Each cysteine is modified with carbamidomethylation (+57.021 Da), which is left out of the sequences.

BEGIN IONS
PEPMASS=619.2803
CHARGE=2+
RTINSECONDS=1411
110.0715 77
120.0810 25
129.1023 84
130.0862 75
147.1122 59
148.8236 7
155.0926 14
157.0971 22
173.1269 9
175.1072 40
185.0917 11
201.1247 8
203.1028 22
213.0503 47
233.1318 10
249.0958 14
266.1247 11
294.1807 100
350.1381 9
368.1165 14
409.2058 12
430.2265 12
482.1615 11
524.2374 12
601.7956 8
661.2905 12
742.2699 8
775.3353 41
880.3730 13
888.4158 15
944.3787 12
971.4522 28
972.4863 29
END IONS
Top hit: TTM[Oxidation]INHDDFK
Assignment confidence: 99%
Runners-up: none in contention
Monoisotopic mass: 1236.5445 Da
Precursor mass error: +1.3 ppm
Bond coverage: 8 of 9
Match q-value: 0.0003
Peak annotations:
y1 +K	147.11
y2 +F	294.18
y3 +D	409.21
y4 +D	524.24
y5 +H	661.29
y6 +N	775.34
y7 +I	888.42
b2 +TT	203.10
b3 +M[Oxidation]	350.14
b8	944.38
y1-H2O	129.10
y1-NH3	130.09
y8-CH4SO	971.45
b2-H2O	185.09
b8-CH4SO	880.37
a2	175.11
int(HDD)	368.12
int(NHDD)	482.16
immonium H	110.07
immonium F	120.08

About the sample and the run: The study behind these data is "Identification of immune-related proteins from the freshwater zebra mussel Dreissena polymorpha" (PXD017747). The sample is from Dreissena polymorpha. Protein cleavage by trypsin. MS/MS acquired on Q Exactive HF.